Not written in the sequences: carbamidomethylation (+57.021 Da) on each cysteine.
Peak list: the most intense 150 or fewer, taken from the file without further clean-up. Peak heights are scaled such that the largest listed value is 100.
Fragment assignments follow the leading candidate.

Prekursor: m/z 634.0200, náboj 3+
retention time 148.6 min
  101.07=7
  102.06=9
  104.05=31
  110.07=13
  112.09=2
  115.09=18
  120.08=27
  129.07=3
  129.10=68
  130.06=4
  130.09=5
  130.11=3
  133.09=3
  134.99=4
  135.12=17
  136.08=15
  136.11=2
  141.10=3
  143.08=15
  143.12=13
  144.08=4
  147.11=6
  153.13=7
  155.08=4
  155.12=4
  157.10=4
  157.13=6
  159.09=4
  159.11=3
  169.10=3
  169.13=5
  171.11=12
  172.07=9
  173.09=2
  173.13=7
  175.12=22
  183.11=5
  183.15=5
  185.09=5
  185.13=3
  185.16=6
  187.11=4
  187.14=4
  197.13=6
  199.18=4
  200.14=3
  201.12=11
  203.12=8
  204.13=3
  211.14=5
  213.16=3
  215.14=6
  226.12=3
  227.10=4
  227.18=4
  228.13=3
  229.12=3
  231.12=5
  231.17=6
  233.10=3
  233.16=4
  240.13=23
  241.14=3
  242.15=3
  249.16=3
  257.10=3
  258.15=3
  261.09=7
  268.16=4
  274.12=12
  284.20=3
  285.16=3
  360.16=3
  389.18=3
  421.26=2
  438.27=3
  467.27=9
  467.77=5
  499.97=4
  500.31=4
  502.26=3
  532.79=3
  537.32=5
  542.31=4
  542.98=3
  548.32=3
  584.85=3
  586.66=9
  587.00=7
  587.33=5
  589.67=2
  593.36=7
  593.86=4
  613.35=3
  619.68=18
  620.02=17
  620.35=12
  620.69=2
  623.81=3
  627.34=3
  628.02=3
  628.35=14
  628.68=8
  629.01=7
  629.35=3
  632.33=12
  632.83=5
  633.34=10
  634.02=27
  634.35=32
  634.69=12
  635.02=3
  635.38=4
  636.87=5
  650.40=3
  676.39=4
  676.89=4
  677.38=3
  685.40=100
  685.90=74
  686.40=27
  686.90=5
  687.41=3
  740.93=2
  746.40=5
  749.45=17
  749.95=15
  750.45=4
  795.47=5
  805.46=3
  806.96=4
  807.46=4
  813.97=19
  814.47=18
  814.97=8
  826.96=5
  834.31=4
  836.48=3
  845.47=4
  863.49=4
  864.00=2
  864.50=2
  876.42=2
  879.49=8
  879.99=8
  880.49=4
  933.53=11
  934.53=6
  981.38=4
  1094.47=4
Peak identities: [(175.12, "y1 +R"), (421.26, "y3 +FV"), (593.36, "y10++"), (636.87, "y11++ +S"), (685.40, "y12++ +P"), (749.45, "y13++ +K"), (499.97, "y13+++"), (813.97, "y14++ +E"), (542.98, "y14+++"), (879.49, "y15++ +M"), (586.66, "y15+++"), (143.08, "b1 +(carb)-V"), (274.12, "b2 +M"), (845.47, "y7-NH3"), (584.85, "y10-NH3++"), (676.39, "y12-H2O++"), (740.93, "y13-NH3++"), (115.09, "a1"), (628.02, "p-H2O+++"), (628.35, "p-NH3+++"), (634.02, "p+++"), (389.18, "int. MEK"), (102.06, "imm E"), (104.05, "imm M"), (112.09, "imm R-NH3"), (120.08, "imm F"), (500.31, "y13+++ isotope"), (587.00, "y15+++ isotope"), (587.33, "y15+++ 2nd isotope"), (593.86, "y10++ isotope"), (628.68, "p-NH3+++ isotope"), (629.01, "p-NH3+++ 2nd isotope"), (629.35, "p-NH3+++ 3rd isotope"), (634.35, "p+++ isotope"), (634.69, "p+++ 2nd isotope"), (635.02, "p+++ 3rd isotope"), (676.89, "y12-H2O++ isotope"), (685.90, "y12++ isotope"), (686.40, "y12++ 2nd isotope"), (686.90, "y12++ 3rd isotope"), (749.95, "y13++ isotope"), (750.45, "y13++ 2nd isotope"), (814.47, "y14++ isotope"), (814.97, "y14++ 2nd isotope"), (879.99, "y15++ isotope"), (880.49, "y15++ 2nd isotope")]
Peptide call: (carb)-VMEKPSPLLVGREFVR
Posterior probability: 90%
Chemical formula: C85H142N24O23S
Precursor mass error: -1.0 ppm
Intensity explained: 50%
Cleavages seen: 8 of 15
Precursor neutral mass: 1899.038 Da

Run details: In terms of species, the sample is from Homo sapiens. The digest was prepared with trypsin. These are HCD spectra.